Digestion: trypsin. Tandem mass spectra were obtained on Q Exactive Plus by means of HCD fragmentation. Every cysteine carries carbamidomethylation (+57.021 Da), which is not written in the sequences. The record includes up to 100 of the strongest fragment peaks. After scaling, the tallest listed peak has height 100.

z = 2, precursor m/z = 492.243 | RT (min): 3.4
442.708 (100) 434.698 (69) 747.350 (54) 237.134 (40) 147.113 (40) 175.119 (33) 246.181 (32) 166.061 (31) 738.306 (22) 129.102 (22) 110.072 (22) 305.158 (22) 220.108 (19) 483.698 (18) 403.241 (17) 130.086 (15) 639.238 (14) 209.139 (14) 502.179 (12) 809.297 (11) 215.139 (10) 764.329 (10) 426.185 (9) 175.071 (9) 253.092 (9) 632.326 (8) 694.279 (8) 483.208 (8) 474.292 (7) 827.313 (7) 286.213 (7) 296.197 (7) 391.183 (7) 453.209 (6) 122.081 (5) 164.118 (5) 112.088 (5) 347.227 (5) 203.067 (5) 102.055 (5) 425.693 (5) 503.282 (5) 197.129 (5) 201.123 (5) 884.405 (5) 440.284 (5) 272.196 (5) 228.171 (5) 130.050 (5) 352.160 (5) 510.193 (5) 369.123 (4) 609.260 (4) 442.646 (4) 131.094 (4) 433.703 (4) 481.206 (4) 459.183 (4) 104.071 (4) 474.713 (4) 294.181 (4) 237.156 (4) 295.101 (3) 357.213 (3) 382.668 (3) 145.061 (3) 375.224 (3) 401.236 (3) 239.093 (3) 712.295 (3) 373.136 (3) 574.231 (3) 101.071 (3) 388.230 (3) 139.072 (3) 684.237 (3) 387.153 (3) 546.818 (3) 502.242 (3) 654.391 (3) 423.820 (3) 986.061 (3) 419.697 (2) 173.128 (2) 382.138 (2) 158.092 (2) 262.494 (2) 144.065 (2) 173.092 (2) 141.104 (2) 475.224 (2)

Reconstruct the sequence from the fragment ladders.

The precursor ion (m/z 492.243, charge 2+) has a neutral mass of 982.471 Da.

y-ion ladder, read starting at the C-terminus, from H2O plus a proton (19.018):
y1 147.113: +128.095 = K
y2 246.181: +99.068 = V
y3 375.224: +129.043 = E
y4 503.282: +128.058 = Q
y5 632.326: +129.044 = E
y6 747.350: +115.024 = D
y7 884.405: +137.055 = H
Remaining mass between the last y ion and MH+: 99.07 = V

b ladder, starting at 1.007 for a proton, read from the N-terminus:
b2 237.134: +236.127 = possibly H + V
b3 352.160: +115.026 = D
b4 481.206: +129.046 = E
b5 609.260: +128.054 = Q
b6 738.306: +129.046 = E
From the end of the b ladder to the whole peptide (MH+, less water): 227.16 = possibly K + V

The matched peptide is VHDEQEVK, calculated mass 982.472 Da.

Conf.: 99%
Assignments: 147.113 y1+, 246.181 y2+, 375.224 y3+, 503.282 y4+, 632.326 y5+, 747.350 y6+, 884.405 y7+, 442.708 y7++, 237.134 b2+, 352.160 b3+, 481.206 b4+, 609.260 b5+, 738.306 b6+, 129.102 y1-H2O+, 130.086 y1-NH3+, 228.171 y2-H2O+, 357.213 y3-H2O+, 433.703 y7-H2O++, 209.139 a2+, 453.209 a4+, 253.092 HD internal, 373.136 DEQ internal, 382.138 HDE internal, 387.153 EQE internal, 502.179 DEQE internal, 510.193 HDEQ internal, 101.071 imm Q, 102.055 imm E, 110.072 imm H